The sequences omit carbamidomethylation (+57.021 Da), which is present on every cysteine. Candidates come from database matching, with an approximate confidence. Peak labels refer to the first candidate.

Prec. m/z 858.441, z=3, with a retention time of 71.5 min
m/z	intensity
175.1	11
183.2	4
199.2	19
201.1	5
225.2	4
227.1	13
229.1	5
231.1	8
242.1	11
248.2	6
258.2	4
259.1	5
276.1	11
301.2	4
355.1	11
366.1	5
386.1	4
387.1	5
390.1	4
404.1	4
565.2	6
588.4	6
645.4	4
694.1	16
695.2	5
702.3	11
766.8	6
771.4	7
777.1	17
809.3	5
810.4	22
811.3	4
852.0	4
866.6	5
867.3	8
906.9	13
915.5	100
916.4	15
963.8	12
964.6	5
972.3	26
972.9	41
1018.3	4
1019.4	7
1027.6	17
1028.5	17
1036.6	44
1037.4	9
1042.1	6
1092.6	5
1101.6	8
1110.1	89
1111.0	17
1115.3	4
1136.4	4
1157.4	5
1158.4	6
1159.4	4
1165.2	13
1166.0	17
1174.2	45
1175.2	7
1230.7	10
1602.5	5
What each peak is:
175.1,y1
199.2,a2
227.1,b2
355.1,b3
565.2,y4
588.4,y9^2
645.4,y10^2
694.1,y5
695.2,y5+i
702.3,y11^2
766.8,y12^2
777.1,y19-H2O^3
809.3,y6
810.4,y13^2
906.9,y15-NH3^2 or y15-H2O^2
915.5,y15^2
963.8,y16-H2O^2 or y16-NH3^2
972.9,y16^2
1027.6,y17-H2O^2
1036.6,y17^2
1110.1,y18^2
1165.2,y19-H2O^2
1174.2,y19^2
1230.7,y20^2
Interpretation: ILQFQNPLSENNPLRDENYLR, firm, 99%
Chemical formula: C113H177N33O36
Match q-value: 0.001
Protein: Tryptophan-rich protein (PBANKA_0623300, A0A509AJW4)
Location: 51-71

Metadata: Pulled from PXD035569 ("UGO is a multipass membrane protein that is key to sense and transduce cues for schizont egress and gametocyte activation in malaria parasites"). Organism(s): Plasmodium berghei ANKA. Conditions of this sample: strain: ANKA; material: purified gametocytes; extract: co-immunoprecipitation, on-bead trypsin digest. Cleaved with trypsin. Spectrometer: Orbitrap Fusion Lumos. MS2 resolution: low (0.5 m/z tolerance).